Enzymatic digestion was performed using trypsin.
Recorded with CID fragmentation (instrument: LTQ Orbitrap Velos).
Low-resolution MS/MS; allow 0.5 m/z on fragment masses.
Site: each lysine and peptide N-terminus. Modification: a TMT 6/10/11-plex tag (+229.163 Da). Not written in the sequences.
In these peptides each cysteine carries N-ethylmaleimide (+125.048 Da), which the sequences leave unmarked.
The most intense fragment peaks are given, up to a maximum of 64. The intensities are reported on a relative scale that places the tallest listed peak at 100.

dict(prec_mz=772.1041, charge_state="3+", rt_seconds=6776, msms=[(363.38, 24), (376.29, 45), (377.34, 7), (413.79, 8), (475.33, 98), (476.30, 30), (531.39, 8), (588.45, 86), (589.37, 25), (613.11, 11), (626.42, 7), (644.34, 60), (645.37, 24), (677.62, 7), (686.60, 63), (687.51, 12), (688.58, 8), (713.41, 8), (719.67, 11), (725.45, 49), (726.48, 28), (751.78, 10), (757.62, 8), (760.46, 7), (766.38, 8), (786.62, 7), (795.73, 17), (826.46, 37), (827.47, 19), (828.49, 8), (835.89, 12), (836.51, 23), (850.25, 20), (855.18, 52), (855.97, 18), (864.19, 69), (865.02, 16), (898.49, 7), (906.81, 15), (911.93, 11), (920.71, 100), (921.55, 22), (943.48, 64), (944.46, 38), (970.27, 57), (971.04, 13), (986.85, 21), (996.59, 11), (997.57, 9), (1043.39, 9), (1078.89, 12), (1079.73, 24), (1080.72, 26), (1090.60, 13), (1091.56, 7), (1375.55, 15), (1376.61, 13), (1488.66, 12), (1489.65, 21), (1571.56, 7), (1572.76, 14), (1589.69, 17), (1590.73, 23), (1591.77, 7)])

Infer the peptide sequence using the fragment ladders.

A neutral mass of 2313.290 Da follows from the precursor at m/z 772.1041 with charge 3+.

The y series goes from the C-terminus, and its starting value is water plus a proton (19.018):
y1 376.29: +357.27 = K(+229.16)
y2 475.33: +99.04 = V
y3 588.45: +113.12 = L/I
y4 725.45: +137.00 = H
y5 826.46: +101.01 = T
y7 996.59: +170.13 = a gap consistent with A + V, or G + L/I
Subtract the last y ion from the whole peptide (MH+): 1317.71 = a gap (residues unknown)

b ladder (N-terminus first), start = proton (1.007):
b 531.39: +530.38 = a gap consistent with D + W, after taking off the terminal +229.16
b 644.34: +112.95 = L/I
b 943.48: +299.14 = a gap consistent with A + C(+125.05), or L/I + W
b 1090.60: +147.12 = F
b 1375.55: +284.95 = a gap consistent with C(+125.05) + G, or E + R, or V + W
b 1488.66: +113.11 = L/I
b 1589.69: +101.03 = T

Given the precursor mass, the b ion at 1090.60 and the y ion at 996.59 break bonds that are 228.12 apart: C(+125.05)
Given the precursor mass, the b ion at 1375.55 and the y ion at 996.59 break bonds that are 56.83 apart: G

These steps get as far as <gap 530.38>L<gap 299.14>FCGLTHLVK, leaving the gaps open. L stands for leucine or isoleucine, which have the same mass.

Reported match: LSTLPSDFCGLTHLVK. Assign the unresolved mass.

530.38 = (tmt)-LST (calculated 530.327)
299.14 = PSD (calculated 299.112)
Total: 2313.281 Da calculated, 2313.290 Da from the precursor.

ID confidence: 0.99
Assignments: {"y1": 376.29, "y2": 475.33, "y3": 588.45, "y4": 725.45, "y4++": 363.38, "y5": 826.46, "y5++": 413.79, "y7": 996.59, "y8++": 613.11, "y9++": 686.60, "y12++": 835.89, "y15++": 986.85, "b3": 531.39, "b4": 644.34, "b7": 943.48, "b8": 1090.60, "b10": 1375.55, "b11": 1488.66, "b12": 1589.69, "b12++": 795.73, "b13++": 864.19, "b14++": 920.71, "b15++": 970.27, "b4-H2O": 626.42, "b12-H2O++": 786.62, "b13-H2O++": 855.18, "a5": 713.41, "precursor-H2O+++": 766.38, "y1 isotope": 377.34, "y2 isotope": 476.30, "y3 isotope": 589.37, "b4 isotope": 645.37, "y4 isotope": 726.48, "y5 isotope": 827.47, "b7 isotope": 944.46, "y7 isotope": 997.57, "b8 isotope": 1091.56, "b10 isotope": 1376.61}